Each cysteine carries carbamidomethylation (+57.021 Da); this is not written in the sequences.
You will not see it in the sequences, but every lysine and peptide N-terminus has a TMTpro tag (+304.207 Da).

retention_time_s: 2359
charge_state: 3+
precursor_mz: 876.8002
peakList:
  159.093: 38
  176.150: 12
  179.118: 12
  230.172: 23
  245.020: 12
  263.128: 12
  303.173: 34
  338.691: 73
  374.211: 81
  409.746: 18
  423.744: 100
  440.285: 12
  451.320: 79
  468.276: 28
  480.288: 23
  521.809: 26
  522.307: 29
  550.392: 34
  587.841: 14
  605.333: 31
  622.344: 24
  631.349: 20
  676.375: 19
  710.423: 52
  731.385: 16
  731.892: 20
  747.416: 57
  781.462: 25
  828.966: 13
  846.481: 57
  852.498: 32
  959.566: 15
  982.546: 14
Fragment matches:
  451.32 y1
  550.39 y2
  710.42 y3
  781.46 y4
  852.50 y5
  468.28 b1
  605.33 b2
  303.17 b2^2+
  676.38 b3
  338.69 b3^2+
  747.42 b4
  374.21 b4^2+
  846.48 b5
  423.74 b5^2+
  959.57 b6
  480.29 b6^2+
  587.84 b8^2+
  631.35 b9^2+
  731.39 b11^2+
  521.81 b7-H2O^2+
  622.34 b9-H2O^2+
  440.29 a1
  159.09 immonium W
  522.31 b7-H2O^2+ M+1
  731.89 b11^2+ M+1
Peptide: YHAAVLTNSAEWEAACVK
Probability correct: 99%
Alternative assignments: none found
Formula: C105[13C]14H184N26[15N]4O34S | Intensity explained: 89% | Bond coverage: 14 of 17 | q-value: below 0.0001 | Species: Mus musculus

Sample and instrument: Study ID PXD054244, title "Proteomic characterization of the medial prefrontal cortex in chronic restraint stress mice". Taxonomy: Mus musculus. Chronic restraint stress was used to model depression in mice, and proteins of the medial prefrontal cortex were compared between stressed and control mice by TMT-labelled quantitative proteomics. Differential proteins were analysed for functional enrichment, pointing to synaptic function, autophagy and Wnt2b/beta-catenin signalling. Sample details: material: medial prefrontal cortex. Enzyme: trypsin. Note that the instrument was Orbitrap Fusion Lumos.